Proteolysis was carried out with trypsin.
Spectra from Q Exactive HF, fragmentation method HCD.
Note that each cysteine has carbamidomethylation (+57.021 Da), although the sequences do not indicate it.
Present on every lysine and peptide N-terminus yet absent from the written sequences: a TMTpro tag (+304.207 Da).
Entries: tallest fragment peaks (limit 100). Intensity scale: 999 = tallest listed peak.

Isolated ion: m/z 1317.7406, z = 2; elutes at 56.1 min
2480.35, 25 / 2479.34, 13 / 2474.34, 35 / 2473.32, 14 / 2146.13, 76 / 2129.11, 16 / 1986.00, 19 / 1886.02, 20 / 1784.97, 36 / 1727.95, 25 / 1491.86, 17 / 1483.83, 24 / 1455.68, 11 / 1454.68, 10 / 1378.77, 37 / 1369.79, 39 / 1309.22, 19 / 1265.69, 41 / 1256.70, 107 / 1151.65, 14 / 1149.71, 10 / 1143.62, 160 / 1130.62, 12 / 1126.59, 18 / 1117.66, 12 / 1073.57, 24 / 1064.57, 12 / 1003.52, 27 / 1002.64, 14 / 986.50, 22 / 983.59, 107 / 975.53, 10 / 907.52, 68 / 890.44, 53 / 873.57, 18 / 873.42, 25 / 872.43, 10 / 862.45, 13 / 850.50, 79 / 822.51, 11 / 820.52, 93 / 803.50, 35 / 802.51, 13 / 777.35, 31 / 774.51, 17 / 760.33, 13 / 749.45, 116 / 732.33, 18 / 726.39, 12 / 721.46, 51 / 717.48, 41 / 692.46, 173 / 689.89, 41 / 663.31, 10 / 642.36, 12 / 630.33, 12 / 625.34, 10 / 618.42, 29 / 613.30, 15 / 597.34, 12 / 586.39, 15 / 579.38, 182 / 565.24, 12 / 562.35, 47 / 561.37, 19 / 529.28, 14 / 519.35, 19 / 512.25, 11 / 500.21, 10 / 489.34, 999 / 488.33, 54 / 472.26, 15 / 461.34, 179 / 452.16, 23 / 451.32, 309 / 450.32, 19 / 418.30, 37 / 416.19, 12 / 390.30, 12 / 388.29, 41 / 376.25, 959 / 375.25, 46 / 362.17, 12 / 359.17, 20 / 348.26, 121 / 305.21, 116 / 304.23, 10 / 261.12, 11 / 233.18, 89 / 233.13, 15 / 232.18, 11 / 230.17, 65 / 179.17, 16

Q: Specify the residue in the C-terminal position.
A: The residue is lysine (K).

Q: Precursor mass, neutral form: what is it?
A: The expression (m/z − 1.00728) × 2 evaluates to 2633.467 Da.

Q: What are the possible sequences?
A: AIPYTGPFNLLCYQLQK, probability 0.99

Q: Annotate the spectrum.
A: 233.13 -> internal-PY-CO, 261.12 -> internal-PY, 305.21 -> tag ion, 348.26 -> a1, 359.17 -> internal-PFN, 362.17 -> internal-PYT, 376.25 -> b1, 416.19 -> internal-GPFN, 451.32 -> y1, 452.16 -> internal-CYQ, 461.34 -> a2, 472.26 -> internal-PFNL, 489.34 -> b2, 561.37 -> y2-H2O, 562.35 -> y2-NH3, 565.24 -> internal-LCYQ, 579.38 -> y2, 586.39 -> b3, 663.31 -> internal-PYTGPF, 692.46 -> y3, 721.46 -> a4, 749.45 -> b4, 802.51 -> y4-H2O, 803.50 -> y4-NH3, 820.52 -> y4, 822.51 -> a5, 850.50 -> b5, 907.52 -> b6, 983.59 -> y5, 1064.57 -> y15-H2O 2+, 1073.57 -> y15 2+, 1126.59 -> y6-NH3, 1143.62 -> y6, 1151.65 -> b8, 1256.70 -> y7, 1265.69 -> b9, 1309.22 -> parent-NH3 2+, 1369.79 -> y8, 1378.77 -> b10, 1483.83 -> y9, 1491.86 -> b11, 1727.95 -> y11, 1784.97 -> y12, 1886.02 -> y13, 2129.11 -> y15-NH3, 2146.13 -> y15

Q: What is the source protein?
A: Cleavage and polyadenylation specificity factor subunit 3 (CPSF3, Q9UKF6), residues 516 to 532.

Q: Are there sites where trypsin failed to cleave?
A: The peptide contains none.

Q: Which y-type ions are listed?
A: y1, y2, y3, y4, y5, y6, y7, y8, y9, y11, y12, y13 and y15.